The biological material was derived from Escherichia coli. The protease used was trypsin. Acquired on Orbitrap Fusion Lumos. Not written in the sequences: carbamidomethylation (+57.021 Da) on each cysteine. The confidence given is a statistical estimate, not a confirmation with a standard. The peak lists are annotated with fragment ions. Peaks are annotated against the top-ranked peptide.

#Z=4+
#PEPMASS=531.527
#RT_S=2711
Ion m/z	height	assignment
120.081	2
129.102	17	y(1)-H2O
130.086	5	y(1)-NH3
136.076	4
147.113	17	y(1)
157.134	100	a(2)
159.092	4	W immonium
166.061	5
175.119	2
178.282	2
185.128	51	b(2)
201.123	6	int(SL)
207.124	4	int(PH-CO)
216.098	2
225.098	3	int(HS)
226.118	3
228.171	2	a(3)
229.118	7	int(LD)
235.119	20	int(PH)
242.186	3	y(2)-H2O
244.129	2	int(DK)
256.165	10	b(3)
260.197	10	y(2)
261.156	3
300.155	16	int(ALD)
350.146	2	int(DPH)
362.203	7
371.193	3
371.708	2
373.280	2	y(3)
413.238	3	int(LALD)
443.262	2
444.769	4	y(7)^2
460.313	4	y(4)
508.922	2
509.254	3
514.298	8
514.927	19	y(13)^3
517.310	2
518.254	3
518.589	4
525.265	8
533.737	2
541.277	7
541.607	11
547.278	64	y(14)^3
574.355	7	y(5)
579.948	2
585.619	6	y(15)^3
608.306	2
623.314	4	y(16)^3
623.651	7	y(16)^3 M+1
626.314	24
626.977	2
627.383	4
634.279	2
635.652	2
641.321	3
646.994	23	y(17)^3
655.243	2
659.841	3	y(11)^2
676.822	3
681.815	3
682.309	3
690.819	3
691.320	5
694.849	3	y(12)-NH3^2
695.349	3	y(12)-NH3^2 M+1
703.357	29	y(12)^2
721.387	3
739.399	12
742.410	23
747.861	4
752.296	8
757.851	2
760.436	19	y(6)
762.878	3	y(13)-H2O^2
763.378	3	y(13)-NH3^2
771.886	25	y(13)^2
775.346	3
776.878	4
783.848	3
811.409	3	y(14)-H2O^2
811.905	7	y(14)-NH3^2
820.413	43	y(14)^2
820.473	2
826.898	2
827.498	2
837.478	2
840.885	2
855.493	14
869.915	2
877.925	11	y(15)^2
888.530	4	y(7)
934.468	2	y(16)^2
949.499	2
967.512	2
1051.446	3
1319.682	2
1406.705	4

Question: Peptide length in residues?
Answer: The peptide is 19 residues long.

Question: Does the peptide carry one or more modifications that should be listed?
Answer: None to report.

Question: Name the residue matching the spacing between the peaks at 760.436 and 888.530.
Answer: The spacing comes out at 128.094. That corresponds to lysine (K), residue mass 128.095.

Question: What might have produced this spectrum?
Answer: ALALDPHSSNNDKWNSLLK - secure

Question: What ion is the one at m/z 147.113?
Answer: Ion y(1) is the peak at m/z 147.113: the last residue (K), charge 1+.

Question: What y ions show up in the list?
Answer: y1, y2, y3, y4, y5, y6, y7, y11, y12, y13, y14, y15, y16 and y17.